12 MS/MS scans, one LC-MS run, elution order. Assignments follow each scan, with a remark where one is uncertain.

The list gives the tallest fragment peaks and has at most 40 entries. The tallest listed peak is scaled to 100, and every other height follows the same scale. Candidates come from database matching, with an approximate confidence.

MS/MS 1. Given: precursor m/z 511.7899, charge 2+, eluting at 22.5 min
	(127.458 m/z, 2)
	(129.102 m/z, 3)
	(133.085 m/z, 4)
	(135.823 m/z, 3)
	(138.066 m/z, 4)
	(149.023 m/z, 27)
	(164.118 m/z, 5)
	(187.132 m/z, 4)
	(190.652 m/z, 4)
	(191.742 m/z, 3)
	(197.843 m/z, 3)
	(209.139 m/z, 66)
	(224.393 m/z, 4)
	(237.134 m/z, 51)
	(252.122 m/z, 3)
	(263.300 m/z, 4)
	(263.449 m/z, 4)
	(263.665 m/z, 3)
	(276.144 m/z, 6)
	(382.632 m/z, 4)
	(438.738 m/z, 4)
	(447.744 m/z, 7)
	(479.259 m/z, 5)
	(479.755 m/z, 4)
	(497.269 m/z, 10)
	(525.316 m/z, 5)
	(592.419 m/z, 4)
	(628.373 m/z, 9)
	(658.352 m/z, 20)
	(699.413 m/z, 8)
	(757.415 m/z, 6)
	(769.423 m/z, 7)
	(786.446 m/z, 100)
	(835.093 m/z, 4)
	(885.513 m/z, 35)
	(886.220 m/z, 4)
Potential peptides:
- HVSAPLRDK 0.90
Fragment matches: y1-H2O = 129.102, a2 = 209.139, b2 = 237.134, b8++ = 438.738, y5 = 628.373, y6 = 699.413, y7-NH3 = 769.423, y7 = 786.446, y8 = 885.513

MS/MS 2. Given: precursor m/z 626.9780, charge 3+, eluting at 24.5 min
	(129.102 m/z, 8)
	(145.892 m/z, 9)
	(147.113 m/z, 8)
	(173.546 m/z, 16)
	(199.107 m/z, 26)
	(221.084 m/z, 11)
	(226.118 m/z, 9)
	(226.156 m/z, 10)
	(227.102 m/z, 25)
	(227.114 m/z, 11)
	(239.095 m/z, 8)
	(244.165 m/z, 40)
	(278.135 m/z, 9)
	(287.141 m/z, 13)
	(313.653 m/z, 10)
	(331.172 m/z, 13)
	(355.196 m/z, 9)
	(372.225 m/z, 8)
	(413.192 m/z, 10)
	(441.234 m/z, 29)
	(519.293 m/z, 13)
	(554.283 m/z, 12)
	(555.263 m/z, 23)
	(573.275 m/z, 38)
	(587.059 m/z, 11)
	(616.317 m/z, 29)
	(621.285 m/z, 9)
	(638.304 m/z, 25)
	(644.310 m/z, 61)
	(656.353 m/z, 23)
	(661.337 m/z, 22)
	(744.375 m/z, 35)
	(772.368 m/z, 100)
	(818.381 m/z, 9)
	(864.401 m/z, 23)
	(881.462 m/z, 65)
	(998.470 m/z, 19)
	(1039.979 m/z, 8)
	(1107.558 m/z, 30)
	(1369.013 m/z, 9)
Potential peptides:
- ANDTKLEYPWGRGM(ox)PK 0.25
Fragment matches: y1-H2O = 129.102, y1 = 147.113, y2-H2O = 226.156, y2 = 244.165, y6++ = 331.172, y9++ = 554.283, b11++ = 638.304, y6-NH3 = 644.310, y6 = 661.337, b7 = 772.368, b14++ = 818.381, y9 = 1107.558

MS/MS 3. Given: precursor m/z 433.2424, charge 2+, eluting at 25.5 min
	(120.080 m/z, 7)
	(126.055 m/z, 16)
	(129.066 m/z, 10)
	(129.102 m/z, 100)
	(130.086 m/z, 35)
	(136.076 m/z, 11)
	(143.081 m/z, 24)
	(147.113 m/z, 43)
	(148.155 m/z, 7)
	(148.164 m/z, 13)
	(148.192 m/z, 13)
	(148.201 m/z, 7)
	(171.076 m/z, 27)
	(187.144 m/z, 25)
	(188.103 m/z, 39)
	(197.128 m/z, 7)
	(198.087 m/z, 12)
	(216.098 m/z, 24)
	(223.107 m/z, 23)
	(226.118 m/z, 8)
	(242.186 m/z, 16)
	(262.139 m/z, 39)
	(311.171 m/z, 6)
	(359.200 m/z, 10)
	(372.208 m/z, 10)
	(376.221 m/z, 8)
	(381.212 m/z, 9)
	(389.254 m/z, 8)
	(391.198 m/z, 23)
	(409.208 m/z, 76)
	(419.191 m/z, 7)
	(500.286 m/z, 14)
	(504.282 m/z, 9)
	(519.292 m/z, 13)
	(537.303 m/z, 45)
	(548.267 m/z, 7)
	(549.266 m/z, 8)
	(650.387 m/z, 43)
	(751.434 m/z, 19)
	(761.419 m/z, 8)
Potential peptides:
- NTLKFDK 0.95
Fragment matches: imm. F = 120.080, y1-H2O = 129.102, y1-NH3 = 130.086, y1 = 147.113, a2 = 188.103, b2-H2O = 198.087, b2 = 216.098, int LK = 242.186, y2 = 262.139, b3-H2O = 311.171, y6++ = 376.221, int LKF = 389.254, y3-H2O = 391.198, y3 = 409.208, int LKFD = 504.282, y4-H2O = 519.292, y4 = 537.303, y5 = 650.387, y6 = 751.434

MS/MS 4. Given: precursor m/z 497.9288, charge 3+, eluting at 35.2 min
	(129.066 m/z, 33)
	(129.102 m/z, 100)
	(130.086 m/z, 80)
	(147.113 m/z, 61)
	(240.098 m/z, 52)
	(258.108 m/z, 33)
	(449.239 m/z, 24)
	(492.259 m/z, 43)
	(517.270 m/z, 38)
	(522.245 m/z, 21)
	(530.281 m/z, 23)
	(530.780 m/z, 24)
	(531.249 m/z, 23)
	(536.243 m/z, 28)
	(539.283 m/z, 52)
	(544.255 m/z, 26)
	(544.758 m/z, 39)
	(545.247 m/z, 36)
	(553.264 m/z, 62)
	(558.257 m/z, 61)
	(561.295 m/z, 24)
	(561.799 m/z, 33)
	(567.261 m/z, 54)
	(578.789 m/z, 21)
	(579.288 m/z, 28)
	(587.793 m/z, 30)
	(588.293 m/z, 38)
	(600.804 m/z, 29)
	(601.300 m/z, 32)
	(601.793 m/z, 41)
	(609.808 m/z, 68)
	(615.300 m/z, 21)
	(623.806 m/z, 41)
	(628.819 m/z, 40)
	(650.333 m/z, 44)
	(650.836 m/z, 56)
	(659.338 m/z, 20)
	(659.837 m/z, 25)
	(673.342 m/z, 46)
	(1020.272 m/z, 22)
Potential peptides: no confident match

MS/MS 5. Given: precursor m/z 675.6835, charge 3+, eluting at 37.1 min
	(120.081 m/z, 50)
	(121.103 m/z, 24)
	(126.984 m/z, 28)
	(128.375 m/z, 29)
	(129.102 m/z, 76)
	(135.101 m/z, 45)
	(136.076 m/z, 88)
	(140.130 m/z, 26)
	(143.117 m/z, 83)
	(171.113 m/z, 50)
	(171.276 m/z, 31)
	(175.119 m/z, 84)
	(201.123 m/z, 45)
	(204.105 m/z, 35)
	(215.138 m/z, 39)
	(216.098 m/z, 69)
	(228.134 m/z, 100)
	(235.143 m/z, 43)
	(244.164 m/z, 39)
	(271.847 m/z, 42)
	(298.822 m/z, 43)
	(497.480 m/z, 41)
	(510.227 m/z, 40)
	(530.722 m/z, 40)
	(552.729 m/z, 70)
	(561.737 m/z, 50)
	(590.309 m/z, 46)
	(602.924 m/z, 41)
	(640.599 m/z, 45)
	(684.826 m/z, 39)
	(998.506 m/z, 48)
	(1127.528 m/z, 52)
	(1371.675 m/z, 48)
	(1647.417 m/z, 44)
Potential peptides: no peptide assigned

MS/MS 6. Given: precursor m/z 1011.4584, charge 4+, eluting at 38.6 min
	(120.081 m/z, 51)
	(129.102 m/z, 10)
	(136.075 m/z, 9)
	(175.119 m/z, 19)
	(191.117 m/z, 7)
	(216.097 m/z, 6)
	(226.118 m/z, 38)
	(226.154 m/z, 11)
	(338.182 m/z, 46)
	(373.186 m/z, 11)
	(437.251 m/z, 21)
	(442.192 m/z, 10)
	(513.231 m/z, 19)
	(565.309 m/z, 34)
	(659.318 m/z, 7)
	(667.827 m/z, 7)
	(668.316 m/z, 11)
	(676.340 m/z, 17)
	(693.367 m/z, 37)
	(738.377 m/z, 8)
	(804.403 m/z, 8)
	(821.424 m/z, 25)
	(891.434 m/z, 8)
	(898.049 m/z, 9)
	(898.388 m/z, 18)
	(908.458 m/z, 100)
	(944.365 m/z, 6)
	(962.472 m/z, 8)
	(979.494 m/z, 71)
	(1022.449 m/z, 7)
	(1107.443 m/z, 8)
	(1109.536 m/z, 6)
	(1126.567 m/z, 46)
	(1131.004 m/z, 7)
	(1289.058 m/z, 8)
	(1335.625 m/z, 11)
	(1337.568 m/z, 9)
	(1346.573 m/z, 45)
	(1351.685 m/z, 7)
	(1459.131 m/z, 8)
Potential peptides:
- (pyro)-QSKDAPKSFTFDYSYWSHTSTEDPQFASQQQVYR 0.90
Fragment matches: imm. F = 120.081, imm. Y = 136.075, y1 = 175.119, int SQ = 216.097, int PQ = 226.118, int PK = 226.154, y2 = 338.182, int PQF = 373.186, y3 = 437.251, b4 = 442.192, b5 = 513.231, y4 = 565.309, int PQFASQ = 659.318, y11-NH3++ = 667.827, b12++ = 668.316, y11++ = 676.340, y5 = 693.367, b7 = 738.377, y6-NH3 = 804.403, y6 = 821.424, y7-NH3 = 891.434, b23+++ = 898.049, b23+++ M+1 = 898.388, y7 = 908.458, y8-NH3 = 962.472, y8 = 979.494, y9-NH3 = 1109.536, y9 = 1126.567, b22++ = 1289.058, b12 = 1335.625, b23-H2O++ = 1337.568, b23++ = 1346.573, y11 = 1351.685, b25++ = 1459.131

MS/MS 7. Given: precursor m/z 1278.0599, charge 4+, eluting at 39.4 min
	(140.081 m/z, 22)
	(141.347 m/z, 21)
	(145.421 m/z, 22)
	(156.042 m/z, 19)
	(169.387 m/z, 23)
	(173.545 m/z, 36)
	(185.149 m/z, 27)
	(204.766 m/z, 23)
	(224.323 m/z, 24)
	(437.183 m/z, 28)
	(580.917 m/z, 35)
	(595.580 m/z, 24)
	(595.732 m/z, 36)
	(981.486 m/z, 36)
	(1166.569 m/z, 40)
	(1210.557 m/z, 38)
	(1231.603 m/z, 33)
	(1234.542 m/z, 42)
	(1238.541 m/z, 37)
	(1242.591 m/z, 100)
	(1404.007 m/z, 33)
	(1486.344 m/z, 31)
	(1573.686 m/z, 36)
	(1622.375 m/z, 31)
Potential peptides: no confident match

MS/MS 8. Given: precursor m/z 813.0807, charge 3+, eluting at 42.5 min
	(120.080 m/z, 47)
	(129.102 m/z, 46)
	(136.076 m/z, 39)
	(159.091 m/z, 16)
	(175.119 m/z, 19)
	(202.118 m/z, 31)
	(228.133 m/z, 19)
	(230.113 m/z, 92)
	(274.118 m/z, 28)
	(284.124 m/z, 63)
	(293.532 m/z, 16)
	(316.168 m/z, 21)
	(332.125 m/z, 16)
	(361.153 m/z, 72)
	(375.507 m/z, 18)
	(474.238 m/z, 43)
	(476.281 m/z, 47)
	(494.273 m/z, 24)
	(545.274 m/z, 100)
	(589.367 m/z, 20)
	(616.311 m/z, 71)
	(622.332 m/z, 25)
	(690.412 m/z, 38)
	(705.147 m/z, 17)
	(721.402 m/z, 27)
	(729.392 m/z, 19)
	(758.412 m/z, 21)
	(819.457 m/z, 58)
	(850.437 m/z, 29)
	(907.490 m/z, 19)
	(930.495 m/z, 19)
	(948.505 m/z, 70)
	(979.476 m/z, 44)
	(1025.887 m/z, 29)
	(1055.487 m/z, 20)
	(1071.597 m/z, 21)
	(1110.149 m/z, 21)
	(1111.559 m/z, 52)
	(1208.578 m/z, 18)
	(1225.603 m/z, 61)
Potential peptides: no confident match

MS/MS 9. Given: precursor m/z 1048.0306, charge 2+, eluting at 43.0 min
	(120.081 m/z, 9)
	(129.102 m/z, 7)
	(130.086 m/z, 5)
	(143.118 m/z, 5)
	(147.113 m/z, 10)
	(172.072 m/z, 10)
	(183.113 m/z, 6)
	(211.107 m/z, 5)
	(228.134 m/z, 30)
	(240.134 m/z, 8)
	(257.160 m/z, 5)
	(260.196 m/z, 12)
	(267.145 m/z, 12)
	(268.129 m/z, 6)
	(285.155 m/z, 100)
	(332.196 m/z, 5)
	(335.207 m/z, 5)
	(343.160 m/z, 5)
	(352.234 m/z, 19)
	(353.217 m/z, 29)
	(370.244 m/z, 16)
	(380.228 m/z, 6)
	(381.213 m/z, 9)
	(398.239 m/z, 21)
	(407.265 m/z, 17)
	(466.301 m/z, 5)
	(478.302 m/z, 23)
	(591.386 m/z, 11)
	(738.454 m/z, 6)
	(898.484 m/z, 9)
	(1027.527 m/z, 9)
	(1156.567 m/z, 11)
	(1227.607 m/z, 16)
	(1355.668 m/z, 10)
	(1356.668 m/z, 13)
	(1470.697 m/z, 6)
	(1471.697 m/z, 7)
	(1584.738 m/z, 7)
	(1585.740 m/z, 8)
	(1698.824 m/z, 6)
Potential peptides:
- LNGILNDGAAEEC(cam)FLAFLK 0.99
Fragment matches: imm. F = 120.081, y1-H2O = 129.102, y1-NH3 = 130.086, y1 = 147.113, int NG = 172.072, b2-NH3 = 211.107, b2 = 228.134, a3 = 257.160, y2 = 260.196, b3-H2O = 267.145, b3-NH3 = 268.129, b3 = 285.155, int FLA = 332.196, int LND = 343.160, a4 = 370.244, b4-H2O = 380.228, b4-NH3 = 381.213, b4 = 398.239, y3 = 407.265, y4 = 478.302, y5 = 591.386, y6 = 738.454, y7 = 898.484, y8 = 1027.527, y9 = 1156.567, y10 = 1227.607, y12 = 1355.668, y12 M+1 = 1356.668, y13 = 1470.697, y13 M+1 = 1471.697, y14 = 1584.738, y14 M+1 = 1585.740

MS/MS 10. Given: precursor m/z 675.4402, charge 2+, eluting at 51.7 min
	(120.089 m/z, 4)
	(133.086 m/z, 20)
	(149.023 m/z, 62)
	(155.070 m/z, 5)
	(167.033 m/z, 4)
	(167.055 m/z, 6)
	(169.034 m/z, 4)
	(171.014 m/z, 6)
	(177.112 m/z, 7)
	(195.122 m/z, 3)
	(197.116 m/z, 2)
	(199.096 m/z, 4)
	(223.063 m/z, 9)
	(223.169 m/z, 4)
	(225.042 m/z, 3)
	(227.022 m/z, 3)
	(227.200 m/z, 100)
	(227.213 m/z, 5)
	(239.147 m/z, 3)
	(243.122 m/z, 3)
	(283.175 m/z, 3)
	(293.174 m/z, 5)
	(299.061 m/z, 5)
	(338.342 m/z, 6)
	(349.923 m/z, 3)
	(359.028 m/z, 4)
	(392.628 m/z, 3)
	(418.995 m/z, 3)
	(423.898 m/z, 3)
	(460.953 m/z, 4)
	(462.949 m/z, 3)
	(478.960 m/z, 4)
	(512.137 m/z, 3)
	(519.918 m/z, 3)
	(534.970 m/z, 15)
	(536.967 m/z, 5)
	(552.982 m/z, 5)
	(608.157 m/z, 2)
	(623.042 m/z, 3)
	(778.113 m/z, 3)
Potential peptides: none found

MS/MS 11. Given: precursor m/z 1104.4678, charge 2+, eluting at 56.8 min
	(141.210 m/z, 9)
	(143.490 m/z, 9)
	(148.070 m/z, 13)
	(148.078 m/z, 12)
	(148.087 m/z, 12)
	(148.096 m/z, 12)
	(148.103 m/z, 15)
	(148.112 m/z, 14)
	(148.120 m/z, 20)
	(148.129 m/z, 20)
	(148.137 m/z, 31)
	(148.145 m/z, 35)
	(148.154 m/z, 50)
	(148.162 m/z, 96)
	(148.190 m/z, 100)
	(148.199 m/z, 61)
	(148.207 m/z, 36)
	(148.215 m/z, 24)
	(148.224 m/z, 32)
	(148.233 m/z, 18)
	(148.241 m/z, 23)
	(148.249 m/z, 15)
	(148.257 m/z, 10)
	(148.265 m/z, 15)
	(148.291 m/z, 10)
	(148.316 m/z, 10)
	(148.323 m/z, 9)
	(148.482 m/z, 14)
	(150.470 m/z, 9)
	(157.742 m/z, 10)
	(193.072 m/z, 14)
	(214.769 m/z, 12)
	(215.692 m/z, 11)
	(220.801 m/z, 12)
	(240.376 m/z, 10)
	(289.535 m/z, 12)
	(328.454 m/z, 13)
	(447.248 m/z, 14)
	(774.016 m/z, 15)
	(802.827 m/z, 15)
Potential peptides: no peptide assigned

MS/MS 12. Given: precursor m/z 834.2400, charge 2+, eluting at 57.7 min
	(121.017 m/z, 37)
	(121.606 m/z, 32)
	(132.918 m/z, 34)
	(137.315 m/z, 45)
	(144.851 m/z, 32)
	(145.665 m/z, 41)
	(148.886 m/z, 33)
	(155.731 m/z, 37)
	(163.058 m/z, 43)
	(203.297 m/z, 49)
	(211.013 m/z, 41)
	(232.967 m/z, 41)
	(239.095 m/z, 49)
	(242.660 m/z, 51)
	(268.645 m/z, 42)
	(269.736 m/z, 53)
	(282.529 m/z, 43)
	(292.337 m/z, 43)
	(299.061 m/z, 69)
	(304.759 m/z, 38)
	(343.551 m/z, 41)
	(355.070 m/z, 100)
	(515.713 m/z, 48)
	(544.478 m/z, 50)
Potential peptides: none found

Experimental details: The sample was digested using trypsin. Mass spectrometer: Orbitrap Fusion.